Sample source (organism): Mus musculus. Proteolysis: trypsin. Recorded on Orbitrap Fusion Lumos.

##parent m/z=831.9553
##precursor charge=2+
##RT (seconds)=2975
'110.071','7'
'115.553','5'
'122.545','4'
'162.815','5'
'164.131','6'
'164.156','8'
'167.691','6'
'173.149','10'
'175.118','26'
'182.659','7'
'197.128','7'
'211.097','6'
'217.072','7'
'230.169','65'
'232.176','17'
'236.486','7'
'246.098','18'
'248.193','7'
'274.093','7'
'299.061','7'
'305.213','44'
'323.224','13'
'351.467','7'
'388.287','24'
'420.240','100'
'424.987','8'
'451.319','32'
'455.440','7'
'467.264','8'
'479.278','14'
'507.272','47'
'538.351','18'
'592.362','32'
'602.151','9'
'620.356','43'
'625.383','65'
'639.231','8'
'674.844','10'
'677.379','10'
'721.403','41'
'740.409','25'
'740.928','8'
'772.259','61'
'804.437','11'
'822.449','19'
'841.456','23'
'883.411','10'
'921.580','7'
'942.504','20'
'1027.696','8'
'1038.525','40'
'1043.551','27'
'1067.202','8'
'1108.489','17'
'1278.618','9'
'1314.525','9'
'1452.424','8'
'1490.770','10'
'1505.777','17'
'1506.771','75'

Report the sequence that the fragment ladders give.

The precursor, m/z 831.9553 with charge state 2+, has neutral mass 1661.896 Da.

The y ladder begins at 19.018 (water plus a proton) and is read from the C-terminus:
y1 451.319: +432.301 = K(+304.21)
y2 538.351: +87.032 = S
y3 625.383: +87.032 = S
y4 740.409: +115.026 = D
y5 841.456: +101.047 = T
y6 942.504: +101.048 = T
y7 1043.551: +101.047 = T
From: last y ion; to: whole peptide (MH+); difference: 619.35 = unidentified residues

Reading the b ions from the N-terminus, with a proton (1.007) as the start:
b1 420.240: +419.233 = D with the terminal +304.21
b2 507.272: +87.032 = S
b3 620.356: +113.084 = L/I
b4 721.403: +101.047 = T
b5 822.449: +101.046 = T
b7 1038.525: +216.076 = a gap (could be D + T, or E + S, in either order)
Last b -> MH+ - H2O (whole peptide): 606.37 = unidentified residues

The matched sequence, [TMTpro]-DSLTTTDSSK[TMTpro], has a theoretical mass of 1661.897 Da. The steps do not tell L from I, so the letters chosen there are not shown by the ladders.

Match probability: 99%
Assignments: 305.213 intact tag, 420.240 b1, 451.319 y1, 479.278 a2, 507.272 b2, 538.351 y2, 592.362 a3, 620.356 b3, 625.383 y3, 721.403 b4, 740.409 y4, 804.437 b5-H2O, 822.449 b5, 841.456 y5, 942.504 y6, 1038.525 b7, 1043.551 y7